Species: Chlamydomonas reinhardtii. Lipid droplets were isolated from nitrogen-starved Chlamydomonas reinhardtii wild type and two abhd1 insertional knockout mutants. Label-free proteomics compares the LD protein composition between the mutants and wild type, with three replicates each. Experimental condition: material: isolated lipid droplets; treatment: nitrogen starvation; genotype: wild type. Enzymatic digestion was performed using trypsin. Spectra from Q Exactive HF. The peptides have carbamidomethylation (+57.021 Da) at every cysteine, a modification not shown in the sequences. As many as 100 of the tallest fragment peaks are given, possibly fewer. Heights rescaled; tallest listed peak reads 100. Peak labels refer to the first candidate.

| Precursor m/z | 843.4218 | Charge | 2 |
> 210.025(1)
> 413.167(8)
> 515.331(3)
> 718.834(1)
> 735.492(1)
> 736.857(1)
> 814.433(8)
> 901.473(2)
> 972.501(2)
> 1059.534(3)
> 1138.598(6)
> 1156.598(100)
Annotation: 1156.60 -> y11; 413.17 -> b4-H2O; 814.43 -> y7; 1138.60 -> y11-H2O; 1059.53 -> y10; 515.33 -> y4; 901.47 -> y8; 972.50 -> y9
Call: DDLSVPSASPSDVQIR (strong)
Elemental formula: C70H116N20O28; Monoisotopic mass: 1684.8268 Da; Backbone bonds with an ion: 6 of 15; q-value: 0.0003; Source protein: Pherophorin domain-containing protein (CHLRE_02g077550v5, A8IA98); Taxon: Chlamydomonas reinhardtii; Order not fixed by the main ion series: D1-V5, P10-D12, V13-R16